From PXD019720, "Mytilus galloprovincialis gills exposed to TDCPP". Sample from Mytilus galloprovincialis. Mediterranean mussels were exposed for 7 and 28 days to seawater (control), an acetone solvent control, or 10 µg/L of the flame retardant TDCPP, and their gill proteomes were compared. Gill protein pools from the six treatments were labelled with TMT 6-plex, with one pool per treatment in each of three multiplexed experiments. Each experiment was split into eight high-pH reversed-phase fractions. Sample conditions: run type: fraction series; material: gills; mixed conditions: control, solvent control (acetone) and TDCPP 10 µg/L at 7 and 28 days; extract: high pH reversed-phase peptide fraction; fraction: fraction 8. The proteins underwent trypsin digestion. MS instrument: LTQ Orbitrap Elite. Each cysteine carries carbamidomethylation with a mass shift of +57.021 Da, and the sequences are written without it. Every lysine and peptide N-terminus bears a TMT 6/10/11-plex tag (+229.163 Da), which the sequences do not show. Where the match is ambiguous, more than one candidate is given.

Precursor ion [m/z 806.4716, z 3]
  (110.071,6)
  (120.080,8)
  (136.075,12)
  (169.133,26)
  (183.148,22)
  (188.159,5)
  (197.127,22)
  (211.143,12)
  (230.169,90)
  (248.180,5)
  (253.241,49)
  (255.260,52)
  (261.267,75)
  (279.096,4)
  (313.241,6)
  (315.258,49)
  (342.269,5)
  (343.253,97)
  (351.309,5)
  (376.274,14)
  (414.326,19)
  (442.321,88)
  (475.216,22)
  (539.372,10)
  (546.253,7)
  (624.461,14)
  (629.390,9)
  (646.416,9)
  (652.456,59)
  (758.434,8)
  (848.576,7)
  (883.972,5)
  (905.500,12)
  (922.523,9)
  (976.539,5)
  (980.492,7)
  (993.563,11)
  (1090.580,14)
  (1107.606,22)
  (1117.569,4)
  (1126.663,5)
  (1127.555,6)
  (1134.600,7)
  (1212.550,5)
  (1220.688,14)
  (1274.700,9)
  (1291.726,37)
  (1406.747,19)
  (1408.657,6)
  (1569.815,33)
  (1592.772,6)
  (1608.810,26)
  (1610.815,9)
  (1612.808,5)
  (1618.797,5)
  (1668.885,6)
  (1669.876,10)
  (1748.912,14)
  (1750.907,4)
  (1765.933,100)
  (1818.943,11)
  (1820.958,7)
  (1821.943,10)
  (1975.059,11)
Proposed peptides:
- LVPIPVYDALNAFENRK, probability 99%
Explained intensity: 73%; Bonds covered: 14 of 16; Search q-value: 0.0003
Identified fragments:
1765.933  y13
343.253  b1
230.169  cleaved tag
442.321  b2
652.456  b4
315.258  a1
1291.726  y9
1569.815  y11
169.133  int VP-CO
183.148  int PI-CO
475.216  int PVYD
1107.606  y7
197.127  int VP
414.326  a2
1406.747  y10
376.274  y1
1748.912  y13-NH3
624.461  a4
1220.688  y8
1090.580  y7-NH3
211.143  int PI
136.075  Y immonium
905.500  y5-NH3
993.563  y6
1669.876  y12 13C
539.372  b3
646.416  y3
1274.700  y9-NH3
922.523  y5
629.390  y3-NH3
120.080  F immonium
758.434  y4-NH3
848.576  b6
546.253  int PVYDA
1668.885  y12
1126.663  b8
976.539  y6-NH3
279.096  int YD